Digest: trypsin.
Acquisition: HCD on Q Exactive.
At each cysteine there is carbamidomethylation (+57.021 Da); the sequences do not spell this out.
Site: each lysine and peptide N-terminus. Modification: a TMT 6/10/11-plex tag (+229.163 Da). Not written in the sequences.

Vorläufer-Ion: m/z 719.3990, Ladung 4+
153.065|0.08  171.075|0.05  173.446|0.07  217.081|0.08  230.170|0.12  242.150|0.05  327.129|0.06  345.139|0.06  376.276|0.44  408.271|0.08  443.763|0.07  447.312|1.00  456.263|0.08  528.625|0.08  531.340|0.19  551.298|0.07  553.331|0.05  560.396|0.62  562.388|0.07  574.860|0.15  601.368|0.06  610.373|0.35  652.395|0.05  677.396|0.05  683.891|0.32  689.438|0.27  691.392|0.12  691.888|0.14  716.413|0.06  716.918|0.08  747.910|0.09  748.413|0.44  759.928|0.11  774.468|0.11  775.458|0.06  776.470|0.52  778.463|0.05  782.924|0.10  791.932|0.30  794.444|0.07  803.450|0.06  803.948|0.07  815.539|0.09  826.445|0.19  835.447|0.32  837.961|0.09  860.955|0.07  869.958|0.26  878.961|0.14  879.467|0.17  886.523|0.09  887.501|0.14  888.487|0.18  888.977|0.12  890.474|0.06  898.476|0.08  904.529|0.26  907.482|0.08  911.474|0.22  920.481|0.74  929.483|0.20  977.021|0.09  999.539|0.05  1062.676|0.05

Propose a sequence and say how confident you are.
LKDFVSAM[Oxidation]ESSSTIQSEIAK
Probability correct: 99%

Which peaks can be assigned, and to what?
376.276 -> y(1) | 447.312 -> y(2) | 560.396 -> y(3) | 689.438 -> y(4) | 776.470 -> y(5) | 904.529 -> y(6) | 815.539 -> b(3) | 408.271 -> b(3)^2+ | 531.340 -> b(5)^2+ | 574.860 -> b(6)^2+ | 610.373 -> b(7)^2+ | 683.891 -> b(8)^2+ | 748.413 -> b(9)^2+ | 791.932 -> b(10)^2+ | 835.447 -> b(11)^2+ | 878.961 -> b(12)^2+ | 929.483 -> b(13)^2+ | 886.523 -> y(6)-H2O | 887.501 -> y(6)-NH3 | 443.763 -> y(6)-H2O^2+ | 601.368 -> b(7)-H2O^2+ | 782.924 -> b(10)-H2O^2+ | 826.445 -> b(11)-H2O^2+ | 869.958 -> b(12)-H2O^2+ | 920.481 -> b(13)-H2O^2+ | 977.021 -> b(14)-H2O^2+ | 217.081 -> int ES | 242.150 -> int IQ | 327.129 -> int QSE-H2O | 345.139 -> int QSE | 230.170 -> whole tag | 879.467 -> b(12)^2+ isotope

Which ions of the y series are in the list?
y1, y2, y3, y4, y5 and y6.

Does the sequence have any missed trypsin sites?
The number of missed sites is 1: after K2.

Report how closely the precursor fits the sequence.
Calc. m/z 719.3989, error +0.2 ppm.